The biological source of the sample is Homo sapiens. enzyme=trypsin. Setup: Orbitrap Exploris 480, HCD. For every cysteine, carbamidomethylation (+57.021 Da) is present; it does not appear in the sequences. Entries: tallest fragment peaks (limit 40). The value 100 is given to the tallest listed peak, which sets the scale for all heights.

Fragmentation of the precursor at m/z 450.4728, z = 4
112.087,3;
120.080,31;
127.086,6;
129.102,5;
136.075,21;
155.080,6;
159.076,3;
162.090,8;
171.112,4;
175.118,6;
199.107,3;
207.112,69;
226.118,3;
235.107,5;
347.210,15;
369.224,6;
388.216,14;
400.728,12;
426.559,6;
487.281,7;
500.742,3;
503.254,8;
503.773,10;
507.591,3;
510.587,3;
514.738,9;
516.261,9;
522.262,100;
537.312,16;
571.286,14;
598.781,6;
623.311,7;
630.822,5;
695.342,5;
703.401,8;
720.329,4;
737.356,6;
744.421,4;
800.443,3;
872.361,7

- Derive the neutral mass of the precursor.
  Taking the proton mass 1.00728 off the m/z and then multiplying by 4 gives 1797.862 Da.

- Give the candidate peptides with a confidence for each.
  SFGTEDRPTDRPAPPR
Estimated confidence: 99%

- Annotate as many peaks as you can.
  175.12	y1
369.22	y3
537.31	y5
347.21	y6 2+
503.77	y9 2+
388.22	y10 3+
426.56	y11 3+
503.25	y13 3+
522.26	y14 3+
571.29	y15 3+
235.11	b2
630.82	y11-NH3 2+
695.34	y12-NH3 2+
207.11	a2
159.08	GT internal
171.11	PT-CO internal
199.11	PT internal
112.09	Imm-R-NH3
120.08	Imm-F

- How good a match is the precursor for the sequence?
  The computed m/z is 450.4762; the error is therefore -7.6 ppm.

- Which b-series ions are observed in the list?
  b2.

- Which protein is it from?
  Protein LSM14 homolog B (LSM14B, Q9BX40), residues 45 to 60.

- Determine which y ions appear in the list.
  y1, y3, y5, y6, y9, y10, y11, y13, y14 and y15.